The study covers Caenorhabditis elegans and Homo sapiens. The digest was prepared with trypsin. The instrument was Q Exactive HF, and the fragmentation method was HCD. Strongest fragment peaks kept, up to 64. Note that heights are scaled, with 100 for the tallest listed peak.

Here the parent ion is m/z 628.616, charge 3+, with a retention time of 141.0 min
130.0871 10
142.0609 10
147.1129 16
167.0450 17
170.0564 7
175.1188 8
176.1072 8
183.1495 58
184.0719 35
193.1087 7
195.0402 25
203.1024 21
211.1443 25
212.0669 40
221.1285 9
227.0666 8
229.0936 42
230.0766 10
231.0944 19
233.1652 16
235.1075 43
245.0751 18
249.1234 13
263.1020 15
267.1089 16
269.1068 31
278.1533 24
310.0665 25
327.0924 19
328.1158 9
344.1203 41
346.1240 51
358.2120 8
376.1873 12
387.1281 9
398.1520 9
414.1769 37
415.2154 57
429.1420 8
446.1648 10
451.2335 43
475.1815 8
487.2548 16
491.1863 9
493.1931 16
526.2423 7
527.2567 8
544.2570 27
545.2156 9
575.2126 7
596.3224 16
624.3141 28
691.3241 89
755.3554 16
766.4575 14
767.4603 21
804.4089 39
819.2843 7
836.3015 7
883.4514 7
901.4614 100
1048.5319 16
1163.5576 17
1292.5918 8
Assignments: y1 +K at 147.1129, y2 +M at 278.1533, y3 +H at 415.2154, y4 +E at 544.2570, y5 +F at 691.3241, y6 +I at 804.4089, y7 +P at 901.4614, y7++ at 451.2335, y8 +F at 1048.5319, y9 +D at 1163.5576, y10 +E at 1292.5918, b2 +NN at 229.0936, b3 +D at 344.1203, b4 +F at 491.1863, b7 +TED at 836.3015, y1-NH3 at 130.0871, y4-H2O at 526.2423, y7-H2O at 883.4514, b2-NH3 at 212.0669, b3-NH3 at 327.0924, b5-NH3 at 575.2126, b7-NH3 at 819.2843, int. PI-CO at 183.1495, int. PI at 211.1443, int. FT-CO at 221.1285, int. ED-H2O at 227.0666, int. ND at 230.0766, int. DF-CO at 235.1075, int. ED at 245.0751, int. FT at 249.1234, int. DF at 263.1020, int. EH at 267.1089, int. HM at 269.1068, int. TED-H2O at 328.1158, int. TED at 346.1240, int. FPI at 358.2120, int. EHM at 398.1520, int. FEH at 414.1769, int. PIFE at 487.2548, int. DFTE at 493.1931, int. FEHM at 545.2156, int. PIFEH at 624.3141, int. PIFEHM at 755.3554
Plausible peptides:
#1 NNDFTEDFPIFEHMK, probability 0.99
Modified residues: none
Explained intensity: 78%
Source protein: Large ribosomal subunit protein bL9m (mrpl-9, Q95X39)
Position in protein: 254-268
Taxon: Caenorhabditis elegans
Precursor neutral mass: 1882.826 Da